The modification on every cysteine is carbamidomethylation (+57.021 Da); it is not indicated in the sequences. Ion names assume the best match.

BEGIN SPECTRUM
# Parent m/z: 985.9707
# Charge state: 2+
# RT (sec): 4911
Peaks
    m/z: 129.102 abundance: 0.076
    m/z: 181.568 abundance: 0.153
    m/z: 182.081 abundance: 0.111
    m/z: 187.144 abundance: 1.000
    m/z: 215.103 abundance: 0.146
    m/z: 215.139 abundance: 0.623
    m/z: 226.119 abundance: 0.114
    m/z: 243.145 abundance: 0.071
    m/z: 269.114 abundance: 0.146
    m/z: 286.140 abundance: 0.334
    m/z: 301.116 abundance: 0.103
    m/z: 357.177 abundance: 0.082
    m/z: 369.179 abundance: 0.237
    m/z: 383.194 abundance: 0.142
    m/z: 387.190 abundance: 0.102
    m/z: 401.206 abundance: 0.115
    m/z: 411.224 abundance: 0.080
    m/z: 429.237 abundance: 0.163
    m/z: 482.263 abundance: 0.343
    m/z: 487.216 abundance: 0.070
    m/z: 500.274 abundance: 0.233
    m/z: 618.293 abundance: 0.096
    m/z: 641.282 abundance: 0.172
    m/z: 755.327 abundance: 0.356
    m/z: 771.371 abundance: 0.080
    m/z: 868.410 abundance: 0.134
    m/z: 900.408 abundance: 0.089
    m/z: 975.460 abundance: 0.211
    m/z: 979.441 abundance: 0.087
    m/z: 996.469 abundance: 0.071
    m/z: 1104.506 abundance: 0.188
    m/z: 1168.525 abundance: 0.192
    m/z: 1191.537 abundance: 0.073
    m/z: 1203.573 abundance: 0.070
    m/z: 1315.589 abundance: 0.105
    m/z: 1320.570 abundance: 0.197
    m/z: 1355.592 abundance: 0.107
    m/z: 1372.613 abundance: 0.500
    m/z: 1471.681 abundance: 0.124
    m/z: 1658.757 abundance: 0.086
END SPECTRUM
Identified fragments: 182.081 y1 +Y; 269.114 y2 +S; 641.282 y5 +KDE; 755.327 y6 +N; 868.410 y7 +I; 996.469 y8 +Q; 1168.525 y10 +GD; 1315.589 y11 +F; 1372.613 y12 +G; 1471.681 y13 +V; 215.139 b2 +TI; 429.237 b4 +VD; 500.274 b5 +A; 979.441 y8-NH3; 1355.592 y12-NH3; 411.224 b4-H2O; 482.263 b5-H2O; 187.144 a2; 215.103 internal VD; 243.145 internal NK; 286.140 internal VDA; 301.116 internal GDQ; 357.177 internal DQI; 487.216 internal NKDE
Peptide: TIVDAVGFGDQINKDESY
Assignment confidence: 0.99
Elemental formula: C86H131N21O32; Matched intensity: 73%; Cleavages seen: 12 of 17; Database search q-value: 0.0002; Source protein: Septin-8 (SEPTIN8, Q92599); Residues: 100-117; Species: Homo sapiens; Order not fixed by the main ion series: T1-I2, V3-D4, G9-D10, K14-E16

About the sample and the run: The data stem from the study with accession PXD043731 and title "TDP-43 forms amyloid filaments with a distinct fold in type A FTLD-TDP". Source organism: Homo sapiens. The peptides come from proteins digested with chymotrypsin. Acquisition: HCD on Orbitrap Eclipse.